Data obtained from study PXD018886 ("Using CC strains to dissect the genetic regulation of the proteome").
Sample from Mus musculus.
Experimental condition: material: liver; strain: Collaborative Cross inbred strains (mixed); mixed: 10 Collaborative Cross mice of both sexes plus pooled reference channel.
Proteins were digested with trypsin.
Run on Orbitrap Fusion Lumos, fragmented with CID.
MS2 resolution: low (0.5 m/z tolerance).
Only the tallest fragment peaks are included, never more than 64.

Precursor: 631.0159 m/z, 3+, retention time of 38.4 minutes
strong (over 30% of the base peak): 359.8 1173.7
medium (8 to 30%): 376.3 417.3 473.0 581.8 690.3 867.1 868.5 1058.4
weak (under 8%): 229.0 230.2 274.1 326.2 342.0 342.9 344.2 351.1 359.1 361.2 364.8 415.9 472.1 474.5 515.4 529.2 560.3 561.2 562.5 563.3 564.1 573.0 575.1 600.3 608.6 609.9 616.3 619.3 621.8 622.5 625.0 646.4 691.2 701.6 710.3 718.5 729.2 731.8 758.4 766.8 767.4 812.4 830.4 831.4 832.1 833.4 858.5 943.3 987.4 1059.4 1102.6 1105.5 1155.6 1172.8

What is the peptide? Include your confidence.
[+229.1629]-ELQETLDDWRK[+229.1629]
Confidence in the match: 99%

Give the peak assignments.
y3++ = 359.8, b8+ = 1173.7, y4++ = 417.3, b7+ = 1058.4, y7++ = 581.8, y1+ = 376.3, parent-H2O+++ = 625.0, y10++ = 766.8, b4+ = 729.2, b5+ = 830.4, b3+ = 600.3, b6+ = 943.3, b7+ M+1 = 1059.4, y9++ = 710.3

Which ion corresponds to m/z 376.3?
Identity of m/z 376.3: y1+ - the last residue (K), charge 1+.

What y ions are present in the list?
y1, y3, y4, y7, y9 and y10.